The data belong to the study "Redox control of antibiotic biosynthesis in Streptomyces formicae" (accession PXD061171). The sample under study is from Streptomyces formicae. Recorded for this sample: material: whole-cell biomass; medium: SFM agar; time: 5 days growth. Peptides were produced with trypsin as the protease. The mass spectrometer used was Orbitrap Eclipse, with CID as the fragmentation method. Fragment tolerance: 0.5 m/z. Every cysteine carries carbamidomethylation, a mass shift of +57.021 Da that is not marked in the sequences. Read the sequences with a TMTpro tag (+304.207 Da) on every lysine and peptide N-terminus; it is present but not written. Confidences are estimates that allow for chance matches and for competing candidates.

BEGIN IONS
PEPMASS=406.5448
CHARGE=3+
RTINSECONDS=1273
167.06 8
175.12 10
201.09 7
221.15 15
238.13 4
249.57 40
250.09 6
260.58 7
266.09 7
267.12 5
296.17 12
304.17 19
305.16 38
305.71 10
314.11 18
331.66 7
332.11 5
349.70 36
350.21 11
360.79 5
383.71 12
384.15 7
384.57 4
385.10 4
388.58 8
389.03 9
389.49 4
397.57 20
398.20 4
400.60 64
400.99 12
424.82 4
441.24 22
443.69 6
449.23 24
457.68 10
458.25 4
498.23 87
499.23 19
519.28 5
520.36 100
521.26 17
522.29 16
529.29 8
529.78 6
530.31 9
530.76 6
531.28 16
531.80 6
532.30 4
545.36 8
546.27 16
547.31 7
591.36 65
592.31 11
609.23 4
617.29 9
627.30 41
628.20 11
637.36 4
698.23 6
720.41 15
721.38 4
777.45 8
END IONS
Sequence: SGAAEGHER (secure)
PTMs: only the fixed ones
Matched intensity: 67%
Cleavages seen: 6 of 8
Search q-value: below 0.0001
From protein: DUF5667 domain-containing protein (KY5_4535c, A0A291QDM1)
Location: 303-311
Precursor neutral mass: 1216.613 Da
Stretches of unproven order: S1-A3
Peak annotations: 175.12 [y1], 221.15 [y3^2], 249.57 [y4^2], 296.17 [b4^2], 304.17 [y2], 305.16 [y5-H2O^2], 314.11 [y5^2], 349.70 [y6^2], 360.79 [b5^2], 400.60 [precursor-H2O^3], 441.24 [y3], 457.68 [b7^2], 498.23 [y4], 499.23 [y4 iso1], 520.36 [b3], 521.26 [b3 iso1], 591.36 [b4], 592.31 [b4 iso1], 627.30 [y5], 628.20 [y5 iso1], 720.41 [b5], 721.38 [b5 iso1], 777.45 [b6]